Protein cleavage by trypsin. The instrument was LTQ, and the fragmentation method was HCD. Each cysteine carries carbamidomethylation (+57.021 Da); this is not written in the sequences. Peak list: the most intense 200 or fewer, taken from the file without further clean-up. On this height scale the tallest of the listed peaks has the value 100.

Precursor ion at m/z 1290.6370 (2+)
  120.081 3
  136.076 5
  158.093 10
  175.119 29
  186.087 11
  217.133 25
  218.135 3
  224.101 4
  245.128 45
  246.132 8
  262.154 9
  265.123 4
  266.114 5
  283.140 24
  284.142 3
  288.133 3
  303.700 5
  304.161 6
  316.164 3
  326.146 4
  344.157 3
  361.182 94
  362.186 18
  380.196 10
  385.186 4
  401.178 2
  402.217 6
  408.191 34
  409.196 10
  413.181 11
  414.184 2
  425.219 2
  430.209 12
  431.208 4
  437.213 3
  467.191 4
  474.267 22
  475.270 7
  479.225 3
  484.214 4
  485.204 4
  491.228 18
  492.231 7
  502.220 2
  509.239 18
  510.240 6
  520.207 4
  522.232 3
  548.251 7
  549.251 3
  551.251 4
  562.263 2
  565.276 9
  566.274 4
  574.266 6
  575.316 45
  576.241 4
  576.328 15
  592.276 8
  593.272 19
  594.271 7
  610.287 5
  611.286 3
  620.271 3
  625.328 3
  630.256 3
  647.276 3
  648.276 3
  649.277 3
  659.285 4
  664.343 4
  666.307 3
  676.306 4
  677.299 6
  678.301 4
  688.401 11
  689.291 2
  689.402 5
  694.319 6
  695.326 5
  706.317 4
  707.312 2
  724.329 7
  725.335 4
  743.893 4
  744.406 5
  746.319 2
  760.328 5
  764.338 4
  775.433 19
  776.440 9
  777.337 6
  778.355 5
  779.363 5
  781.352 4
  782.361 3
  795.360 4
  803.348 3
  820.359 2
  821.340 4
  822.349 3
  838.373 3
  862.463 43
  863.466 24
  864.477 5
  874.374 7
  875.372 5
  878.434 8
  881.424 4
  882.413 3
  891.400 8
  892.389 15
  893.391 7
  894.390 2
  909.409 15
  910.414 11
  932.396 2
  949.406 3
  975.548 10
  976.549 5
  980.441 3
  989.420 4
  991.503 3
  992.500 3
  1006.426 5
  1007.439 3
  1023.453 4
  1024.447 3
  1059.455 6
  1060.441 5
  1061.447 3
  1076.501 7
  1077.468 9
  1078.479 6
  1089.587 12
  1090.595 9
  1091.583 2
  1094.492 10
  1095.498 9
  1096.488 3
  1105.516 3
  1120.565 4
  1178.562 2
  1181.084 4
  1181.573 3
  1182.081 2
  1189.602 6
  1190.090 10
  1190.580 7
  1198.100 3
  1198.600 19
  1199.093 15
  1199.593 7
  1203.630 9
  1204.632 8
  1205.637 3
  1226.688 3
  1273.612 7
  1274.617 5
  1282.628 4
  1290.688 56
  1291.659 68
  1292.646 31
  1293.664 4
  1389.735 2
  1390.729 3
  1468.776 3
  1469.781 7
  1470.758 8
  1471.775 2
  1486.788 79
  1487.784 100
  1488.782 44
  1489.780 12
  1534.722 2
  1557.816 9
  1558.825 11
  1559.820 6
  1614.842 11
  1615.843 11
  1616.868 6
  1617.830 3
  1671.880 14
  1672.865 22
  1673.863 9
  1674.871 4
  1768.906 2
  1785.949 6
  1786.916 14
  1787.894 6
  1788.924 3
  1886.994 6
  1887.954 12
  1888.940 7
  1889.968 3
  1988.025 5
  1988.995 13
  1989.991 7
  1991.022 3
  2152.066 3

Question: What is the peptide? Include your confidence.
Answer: NAPFYTTNGGAPVSNNISSLTIGER
Estimated confidence: 0.99

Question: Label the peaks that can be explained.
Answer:
| m/z | ion |
|---|---|
| 175.119 | y_1+ |
| 304.161 | y_2+ |
| 361.182 | y_3+ |
| 474.267 | y_4+ |
| 575.316 | y_5+ |
| 688.401 | y_6+ |
| 775.433 | y_7+ |
| 862.463 | y_8+ |
| 975.548 | y_9+ |
| 1089.587 | y_10+ |
| 1203.630 | y_11+ |
| 1389.735 | y_13+ |
| 1486.788 | y_14+ |
| 743.893 | y_14++ |
| 1557.816 | y_15+ |
| 1614.842 | y_16+ |
| 1671.880 | y_17+ |
| 1988.025 | y_20+ |
| 1198.100 | y_23++ |
| 186.087 | b_2+ |
| 283.140 | b_3+ |
| 430.209 | b_4+ |
| 593.272 | b_5+ |
| 694.319 | b_6+ |
| 795.360 | b_7+ |
| 909.409 | b_8+ |
| 1023.453 | b_10+ |
| 1094.492 | b_11+ |
| 344.157 | y_3-NH3+ |
| 1468.776 | y_14-H2O+ |
| 266.114 | b_3-NH3+ |
| 413.181 | b_4-NH3+ |
| 576.241 | b_5-NH3+ |
| 676.306 | b_6-H2O+ |
| 677.299 | b_6-NH3+ |
| 891.400 | b_8-H2O+ |
| 892.389 | b_8-NH3+ |
| 949.406 | b_9-NH3+ |
| 1006.426 | b_10-NH3+ |
| 1077.468 | b_11-NH3+ |
| 158.093 | a_2+ |
| 565.276 | a_5+ |
| 217.133 | internal PF-CO |
| 245.128 | internal PF |
| 316.164 | internal APF |
| 408.191 | internal PFY |
| 479.225 | internal APFY |
| 509.239 | internal PFYT |
| 610.287 | internal PFYTT |
| 625.328 | internal PVSNNI |
| 724.329 | internal PFYTTN |
| 120.081 | Imm-F |
| 136.076 | Imm-Y |
| 218.135 | internal PF-CO 13C |
| 246.132 | internal PF 13C |
| 284.142 | b_3+ 13C |
| 362.186 | y_3+ 13C |
| 409.196 | internal PFY 13C |
| 414.184 | b_4-NH3+ 13C |
| 475.270 | y_4+ 13C |
| 510.240 | internal PFYT 13C |
| 566.274 | a_5+ 13C |
| 594.271 | b_5+ 13C |
| 611.286 | internal PFYTT 13C |
| 678.301 | b_6-NH3+ 13C |
| 689.402 | y_6+ 13C |
| 695.326 | b_6+ 13C |
| 725.335 | internal PFYTTN 13C |
| 776.440 | y_7+ 13C |
| 863.466 | y_8+ 13C |
| 864.477 | y_8+ 13C2 |
| 893.391 | b_8-NH3+ 13C |
| 894.390 | b_8-NH3+ 13C2 |
| 910.414 | b_8+ 13C |
| 976.549 | y_9+ 13C |
| 1078.479 | b_11-NH3+ 13C |
| 1090.595 | y_10+ 13C |
| 1095.498 | b_11+ 13C |
| 1204.632 | y_11+ 13C |
| 1205.637 | y_11+ 13C2 |
| 1390.729 | y_13+ 13C |
| 1487.784 | y_14+ 13C |
| 1488.782 | y_14+ 13C2 |
| 1489.780 | y_14+ 13C3 |
| 1558.825 | y_15+ 13C |
| 1559.820 | y_15+ 13C2 |
| 1615.843 | y_16+ 13C |